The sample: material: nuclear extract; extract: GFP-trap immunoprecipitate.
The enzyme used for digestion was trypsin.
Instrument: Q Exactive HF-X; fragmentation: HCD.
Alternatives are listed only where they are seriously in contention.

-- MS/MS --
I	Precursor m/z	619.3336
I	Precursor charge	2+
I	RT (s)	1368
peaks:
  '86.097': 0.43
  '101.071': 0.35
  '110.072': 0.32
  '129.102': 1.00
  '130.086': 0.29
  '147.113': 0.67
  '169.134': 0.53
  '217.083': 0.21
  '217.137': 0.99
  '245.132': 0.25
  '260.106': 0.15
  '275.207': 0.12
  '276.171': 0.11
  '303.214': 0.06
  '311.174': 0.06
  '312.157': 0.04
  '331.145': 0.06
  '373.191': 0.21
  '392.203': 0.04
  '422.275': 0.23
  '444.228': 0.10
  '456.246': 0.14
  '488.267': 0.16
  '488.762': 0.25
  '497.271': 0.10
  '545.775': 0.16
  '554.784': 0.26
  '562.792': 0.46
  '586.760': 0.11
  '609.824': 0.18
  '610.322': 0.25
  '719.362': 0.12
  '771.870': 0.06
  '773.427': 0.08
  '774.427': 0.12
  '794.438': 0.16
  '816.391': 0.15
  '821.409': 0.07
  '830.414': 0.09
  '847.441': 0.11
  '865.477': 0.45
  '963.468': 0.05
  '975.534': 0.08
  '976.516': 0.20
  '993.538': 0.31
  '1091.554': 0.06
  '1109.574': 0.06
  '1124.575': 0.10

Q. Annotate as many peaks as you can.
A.
* 86.097 = imm(L/I)
* 101.071 = imm(Q)
* 129.102 = y1-H2O
* 130.086 = y1-NH3
* 147.113 = y1
* 217.137 = a2
* 245.132 = b2
* 260.106 = internal MQ
* 275.207 = y2
* 276.171 = internal FK
* 331.145 = internal MQA
* 373.191 = b3
* 422.275 = y3
* 444.228 = b4
* 488.267 = y8-H2O^2
* 488.762 = y8-NH3^2
* 497.271 = y8^2
* 562.792 = y9^2
* 794.438 = y6
* 816.391 = b7
* 865.477 = y7
* 963.468 = b8
* 975.534 = y8-H2O
* 976.516 = y8-NH3
* 993.538 = y8
* 1091.554 = b9
* 1124.575 = y9

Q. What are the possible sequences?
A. {"IMQAKEDFKK": 0.99}

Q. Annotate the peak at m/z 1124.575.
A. The ion at m/z 1124.575 is y9, corresponding to the last 9 residues (MQAKEDFKK), charge 1+.

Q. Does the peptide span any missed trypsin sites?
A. Missed cleavages: 2; C-terminal to K5 and K9.